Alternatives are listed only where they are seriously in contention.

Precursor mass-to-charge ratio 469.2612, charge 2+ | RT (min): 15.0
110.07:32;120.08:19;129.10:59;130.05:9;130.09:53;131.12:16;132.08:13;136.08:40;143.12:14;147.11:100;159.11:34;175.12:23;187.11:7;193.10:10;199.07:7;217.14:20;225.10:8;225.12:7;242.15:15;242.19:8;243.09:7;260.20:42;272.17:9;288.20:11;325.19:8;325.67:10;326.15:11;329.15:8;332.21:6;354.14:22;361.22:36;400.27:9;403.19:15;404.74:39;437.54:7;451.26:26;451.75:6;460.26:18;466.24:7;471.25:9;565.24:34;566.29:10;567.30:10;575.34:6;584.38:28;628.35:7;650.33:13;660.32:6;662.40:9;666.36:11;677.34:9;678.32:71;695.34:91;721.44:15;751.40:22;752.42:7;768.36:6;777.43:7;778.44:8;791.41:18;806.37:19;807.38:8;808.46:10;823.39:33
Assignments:
y1: 147.11
y2: 260.20
y5: 584.38
y6: 721.44
y6++: 361.22
y7: 808.46
y7++: 404.74
b1: 130.05
b3: 354.14
b5: 565.24
b6: 678.32
b7: 791.41
y1-H2O: 129.10
y1-NH3: 130.09
y2-H2O: 242.19
b2-H2O: 199.07
b6-H2O: 660.32
a3: 326.15
a6: 650.33
precursor-H2O++: 460.26
int. SH: 225.10
immonium H: 110.07
Proposed sequence: [+42.0106]-SSHNPLLK
Est. probability: 99%
Mass error: +5.3 ppm | Explained intensity: 51% | Cleavages seen: 6 of 7 | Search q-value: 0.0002 | Precursor neutral mass: 936.508 Da | Stretches of unproven order: N4-P5

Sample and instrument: Derived from Scophthalmus maximus. Conditions of this sample: material: liver lipid droplets; time: 48 hours post-injection; treatment: PBS injection (control). The digestion used trypsin. Fragmentation by HCD; spectra measured on Q Exactive HF.